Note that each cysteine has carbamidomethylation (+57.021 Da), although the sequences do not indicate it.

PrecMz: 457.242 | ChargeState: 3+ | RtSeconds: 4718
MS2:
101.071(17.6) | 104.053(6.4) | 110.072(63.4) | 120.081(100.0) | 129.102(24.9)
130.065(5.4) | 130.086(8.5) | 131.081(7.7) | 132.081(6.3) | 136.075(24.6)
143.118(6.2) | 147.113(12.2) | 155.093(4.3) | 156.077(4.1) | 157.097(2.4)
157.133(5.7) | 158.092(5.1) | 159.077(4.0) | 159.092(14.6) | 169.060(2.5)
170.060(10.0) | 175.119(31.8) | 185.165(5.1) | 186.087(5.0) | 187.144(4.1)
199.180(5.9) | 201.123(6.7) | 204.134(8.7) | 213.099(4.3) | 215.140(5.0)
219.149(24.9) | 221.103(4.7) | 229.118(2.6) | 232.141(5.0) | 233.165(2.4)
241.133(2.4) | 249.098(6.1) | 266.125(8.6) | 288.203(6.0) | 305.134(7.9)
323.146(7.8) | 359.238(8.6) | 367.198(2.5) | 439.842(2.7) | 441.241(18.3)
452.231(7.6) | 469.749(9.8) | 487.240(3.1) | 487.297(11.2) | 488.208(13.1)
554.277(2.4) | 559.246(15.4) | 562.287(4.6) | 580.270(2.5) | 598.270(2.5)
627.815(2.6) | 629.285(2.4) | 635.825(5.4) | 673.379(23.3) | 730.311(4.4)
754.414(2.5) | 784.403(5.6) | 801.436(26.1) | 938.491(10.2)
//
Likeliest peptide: VFGQHQWQALR
Assignment confidence: 99%
Chemical formula: C63H92N20O15; Bond coverage: 9 of 10; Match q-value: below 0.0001; Precursor neutral mass: 1368.704 Da
Labelled peaks: 101.071 = immonium Q | 110.072 = immonium H | 120.081 = immonium F | 158.092 = y1-NH3+ | 159.092 = immonium W | 175.119 = y1+ | 186.087 = int GQ | 219.149 = a2+ | 266.125 = int QH | 288.203 = y2+ | 323.146 = int GQH | 359.238 = y3+ | 469.749 = y7++ | 487.297 = y4+ | 562.287 = y9++ | 635.825 = y10++ | 673.379 = y5+ | 784.403 = y6-NH3+ | 801.436 = y6+ | 938.491 = y7+

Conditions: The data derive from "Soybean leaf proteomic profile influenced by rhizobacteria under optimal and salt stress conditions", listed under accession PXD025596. This one is from Glycine max. Sample details: material: leaf; setting: growth chamber, vermiculite; time: 28 days after planting. Peptides were produced with trypsin as the protease. Tandem mass spectra were obtained on Q Exactive HF.